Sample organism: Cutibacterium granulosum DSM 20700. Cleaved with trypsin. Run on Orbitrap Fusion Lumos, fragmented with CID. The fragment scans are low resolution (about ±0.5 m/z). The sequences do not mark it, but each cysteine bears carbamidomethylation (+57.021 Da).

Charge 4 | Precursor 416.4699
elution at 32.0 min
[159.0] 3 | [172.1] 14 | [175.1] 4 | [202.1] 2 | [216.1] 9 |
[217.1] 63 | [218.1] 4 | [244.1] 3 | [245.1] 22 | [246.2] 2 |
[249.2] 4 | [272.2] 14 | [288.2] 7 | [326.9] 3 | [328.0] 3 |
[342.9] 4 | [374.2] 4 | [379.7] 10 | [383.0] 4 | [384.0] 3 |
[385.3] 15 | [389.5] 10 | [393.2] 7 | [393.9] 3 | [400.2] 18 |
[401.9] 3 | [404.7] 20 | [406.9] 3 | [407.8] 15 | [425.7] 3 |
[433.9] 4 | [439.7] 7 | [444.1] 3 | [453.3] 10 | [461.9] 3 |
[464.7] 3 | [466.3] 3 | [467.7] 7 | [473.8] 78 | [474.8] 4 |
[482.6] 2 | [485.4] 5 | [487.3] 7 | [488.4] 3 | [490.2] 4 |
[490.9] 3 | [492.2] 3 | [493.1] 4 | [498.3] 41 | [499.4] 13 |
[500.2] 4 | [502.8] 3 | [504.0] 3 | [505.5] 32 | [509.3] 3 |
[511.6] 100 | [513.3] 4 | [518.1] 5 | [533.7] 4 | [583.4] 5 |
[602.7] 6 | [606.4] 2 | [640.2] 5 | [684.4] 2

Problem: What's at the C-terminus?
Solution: Arginine, symbol R.

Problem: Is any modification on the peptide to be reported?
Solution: No modifications to list.

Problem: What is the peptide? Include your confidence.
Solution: MLSQHSGHTWLLPR
Certainty: 99%

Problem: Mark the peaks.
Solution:
159.0	Imm-W
175.1	y1+
217.1	a2+
245.1	b2+
272.2	y2+
385.3	y3+
389.5	b10+++
473.8	y12+++
498.3	y4+
499.4	y4+ 13C
511.6	y13+++

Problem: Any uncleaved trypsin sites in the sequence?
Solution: There are none.